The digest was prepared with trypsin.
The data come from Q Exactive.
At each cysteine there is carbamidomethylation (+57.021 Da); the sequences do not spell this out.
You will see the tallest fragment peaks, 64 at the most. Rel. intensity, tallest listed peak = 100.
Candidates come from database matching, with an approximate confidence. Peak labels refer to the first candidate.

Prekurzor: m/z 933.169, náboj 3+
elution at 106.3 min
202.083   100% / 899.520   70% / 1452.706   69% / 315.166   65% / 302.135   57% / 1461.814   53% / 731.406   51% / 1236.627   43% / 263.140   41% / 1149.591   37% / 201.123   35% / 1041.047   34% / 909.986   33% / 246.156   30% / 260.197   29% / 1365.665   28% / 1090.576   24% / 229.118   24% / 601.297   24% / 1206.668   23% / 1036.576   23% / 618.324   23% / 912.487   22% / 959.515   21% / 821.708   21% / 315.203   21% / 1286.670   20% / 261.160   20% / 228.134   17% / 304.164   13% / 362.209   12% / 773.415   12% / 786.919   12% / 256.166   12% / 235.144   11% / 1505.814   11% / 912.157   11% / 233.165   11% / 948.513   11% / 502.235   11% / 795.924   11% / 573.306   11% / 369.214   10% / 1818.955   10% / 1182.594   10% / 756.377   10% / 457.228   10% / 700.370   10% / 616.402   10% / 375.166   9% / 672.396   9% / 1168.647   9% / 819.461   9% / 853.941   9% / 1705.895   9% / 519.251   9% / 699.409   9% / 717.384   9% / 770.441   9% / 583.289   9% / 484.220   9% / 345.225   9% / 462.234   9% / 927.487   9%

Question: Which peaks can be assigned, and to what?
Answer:
- y2, 260.20
- y6, 616.40
- y9, 899.52
- y10, 1036.58
- y15, 1461.81
- y15^2+, 731.41
- y16^2+, 795.92
- y18, 1818.96
- y18^2+, 909.99
- y19^2+, 959.52
- y20^2+, 1041.05
- y21^2+, 1090.58
- b2, 202.08
- b3, 315.17
- b4, 462.23
- b5, 519.25
- b6, 618.32
- b7, 717.38
- y16-18^2+, 786.92
- b5-17, 502.24
- b6-17, 601.30
- b7-17, 700.37
- precursor-17^3+, 927.49
- internal LD-28, 201.12
- internal NL, 228.13
- internal LD, 229.12
- internal LF-28, 233.17
- internal VY-28, 235.14
- internal GVV, 256.17
- internal LF, 261.16
- internal VY, 263.14
- internal FGV, 304.16
- internal VVY, 362.21
- internal VLDE, 457.23

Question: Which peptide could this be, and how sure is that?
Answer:
  SNLFGVVYVLDEPSAGLHPADTAALLK	high
Looks chimeric with: SVDISESSNEFLDVVAR/2 at m/z 933.95, with y2 246.16, b3 302.14, y3 345.23, y8 948.51, y10 1149.59, y11 1236.63, y12 1365.67